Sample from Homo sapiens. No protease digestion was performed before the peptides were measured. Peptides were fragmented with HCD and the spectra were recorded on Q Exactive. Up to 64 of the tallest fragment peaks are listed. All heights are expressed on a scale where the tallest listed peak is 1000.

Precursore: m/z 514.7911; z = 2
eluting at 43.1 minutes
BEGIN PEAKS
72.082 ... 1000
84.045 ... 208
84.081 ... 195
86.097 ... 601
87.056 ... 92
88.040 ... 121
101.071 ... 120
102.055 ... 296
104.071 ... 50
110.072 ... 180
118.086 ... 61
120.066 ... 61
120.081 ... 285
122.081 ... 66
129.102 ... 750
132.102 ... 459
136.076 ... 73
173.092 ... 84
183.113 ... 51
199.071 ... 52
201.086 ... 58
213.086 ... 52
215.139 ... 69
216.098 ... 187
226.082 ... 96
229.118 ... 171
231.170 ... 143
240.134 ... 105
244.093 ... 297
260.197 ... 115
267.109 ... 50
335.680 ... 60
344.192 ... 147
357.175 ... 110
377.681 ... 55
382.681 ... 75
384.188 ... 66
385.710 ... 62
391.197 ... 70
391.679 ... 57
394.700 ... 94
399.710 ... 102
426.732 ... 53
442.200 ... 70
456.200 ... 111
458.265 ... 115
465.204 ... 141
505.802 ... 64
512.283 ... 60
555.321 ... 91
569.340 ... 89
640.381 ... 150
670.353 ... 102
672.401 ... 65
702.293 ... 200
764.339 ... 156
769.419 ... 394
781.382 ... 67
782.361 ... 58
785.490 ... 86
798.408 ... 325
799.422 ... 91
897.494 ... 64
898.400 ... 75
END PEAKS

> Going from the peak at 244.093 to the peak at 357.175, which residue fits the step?
The gap amounts to 113.082; the matching residue is leucine or isoleucine (L/I) at residue mass 113.084.

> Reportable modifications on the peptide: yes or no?
Modifications to report: none.

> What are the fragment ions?
y1 +L (132.102); y2 +V (231.170); y6 (672.401); y7 +L (785.490); b2 +NE (244.093); b3 +L (357.175); b6 +KGQ (670.353); b6++ (335.680); b7 +Q (798.408); b7++ (399.710); b2-H2O (226.082); b7-NH3 (781.382); b7-NH3++ (391.197); a1 (87.056); a2 (216.098); imm V (72.082); imm E-H2O (84.045); imm K-NH3 (84.081); imm L/I (86.097); imm Q (101.071); imm E (102.055)

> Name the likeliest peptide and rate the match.
NELKGQQVL - 98%